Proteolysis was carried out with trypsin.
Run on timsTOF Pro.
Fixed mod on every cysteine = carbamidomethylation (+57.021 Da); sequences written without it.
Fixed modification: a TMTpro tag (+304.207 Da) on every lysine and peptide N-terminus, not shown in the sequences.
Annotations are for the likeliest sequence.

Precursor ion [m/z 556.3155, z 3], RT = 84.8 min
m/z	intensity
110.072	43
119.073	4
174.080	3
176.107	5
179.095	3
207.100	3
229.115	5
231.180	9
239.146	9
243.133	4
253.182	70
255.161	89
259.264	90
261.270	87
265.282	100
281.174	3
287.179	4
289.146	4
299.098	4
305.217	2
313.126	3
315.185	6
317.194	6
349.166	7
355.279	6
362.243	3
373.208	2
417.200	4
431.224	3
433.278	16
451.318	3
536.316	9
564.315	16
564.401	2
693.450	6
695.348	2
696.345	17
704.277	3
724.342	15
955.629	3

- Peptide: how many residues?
  9 residues in total.

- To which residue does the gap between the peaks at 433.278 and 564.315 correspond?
  The gap is 131.037, which matches methionine (M), residue mass 131.040.

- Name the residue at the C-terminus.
  K, lysine.

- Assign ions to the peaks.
  451.318 y1 +K
564.401 y2 +L
693.450 y3 +E
362.243 b1 +G
433.278 b2 +A
564.315 b3 +M
724.342 b4 +C
536.316 a3
110.072 imm(H)
305.217 intact tag

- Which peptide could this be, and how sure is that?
  GAMCHLELK
ID confidence: confident
Not ruled out: none close

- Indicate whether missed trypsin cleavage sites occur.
  No missed cleavages.

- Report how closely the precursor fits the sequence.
  That is an error of +3.3 ppm, since the calculated m/z is 556.3137.

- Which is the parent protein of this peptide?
  Tetratricopeptide repeat protein 4 (I79_000996, G3GTL1), residues 157 to 165; it is shared, with other genes numbering 1.

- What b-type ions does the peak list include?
  b1, b2, b3 and b4.